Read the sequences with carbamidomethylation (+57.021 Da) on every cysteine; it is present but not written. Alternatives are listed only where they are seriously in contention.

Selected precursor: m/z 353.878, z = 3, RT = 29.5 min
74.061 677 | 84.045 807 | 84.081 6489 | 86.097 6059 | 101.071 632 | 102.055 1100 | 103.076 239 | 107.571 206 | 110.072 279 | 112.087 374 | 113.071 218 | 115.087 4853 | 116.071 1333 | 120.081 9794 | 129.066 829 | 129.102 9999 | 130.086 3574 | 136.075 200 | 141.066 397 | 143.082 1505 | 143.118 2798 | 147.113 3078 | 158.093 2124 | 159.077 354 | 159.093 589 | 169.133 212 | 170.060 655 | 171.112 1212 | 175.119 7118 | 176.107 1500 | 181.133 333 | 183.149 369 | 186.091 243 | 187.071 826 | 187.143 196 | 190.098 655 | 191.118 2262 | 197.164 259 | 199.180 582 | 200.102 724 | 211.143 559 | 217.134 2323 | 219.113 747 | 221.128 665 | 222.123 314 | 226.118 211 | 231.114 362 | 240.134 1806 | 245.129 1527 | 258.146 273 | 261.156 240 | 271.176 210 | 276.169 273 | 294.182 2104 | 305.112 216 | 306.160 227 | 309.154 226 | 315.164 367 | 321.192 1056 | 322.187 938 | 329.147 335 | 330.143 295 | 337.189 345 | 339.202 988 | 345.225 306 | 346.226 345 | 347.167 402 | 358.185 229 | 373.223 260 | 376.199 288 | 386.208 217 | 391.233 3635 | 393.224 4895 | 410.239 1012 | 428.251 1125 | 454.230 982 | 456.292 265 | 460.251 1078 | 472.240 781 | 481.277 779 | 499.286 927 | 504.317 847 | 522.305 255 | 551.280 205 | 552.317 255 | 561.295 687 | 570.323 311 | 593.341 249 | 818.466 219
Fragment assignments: 147.113 -> y1, 74.061 -> y1++, 294.182 -> y2, 391.233 -> y3, 504.317 -> y4, 818.466 -> y7, 171.112 -> b2, 129.102 -> y1-H2O, 130.086 -> y1-NH3, 276.169 -> y2-H2O, 373.223 -> y3-H2O, 143.118 -> a2, 200.102 -> int(AAG), 315.164 -> int(GEK), 329.147 -> int(AAGE), 428.251 -> int(GEKL), 84.045 -> immonium E-H2O, 84.081 -> immonium K-NH3, 86.097 -> immonium L/I, 102.055 -> immonium E, 120.081 -> immonium F
Peptide: VAAGEKLPFK - 98%
PTMs: none | Calculated monoisotopic mass: 1058.6124 Da | Matched intensity: 49% | Bond coverage: 6 of 9 | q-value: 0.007 | Precursor neutral mass: 1058.612 Da | Residues the ladder does not order: V1-A2, G4-K6

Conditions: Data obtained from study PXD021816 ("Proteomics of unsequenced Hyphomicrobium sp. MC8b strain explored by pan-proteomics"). Derived from Hyphomicrobium sp. MC8b. Experimental condition: strain: MC8b; material: cells; medium: mineral minimal medium; time: exponential phase; genome: PRJEB40967. The protease used was trypsin. Acquired on Q Exactive HF.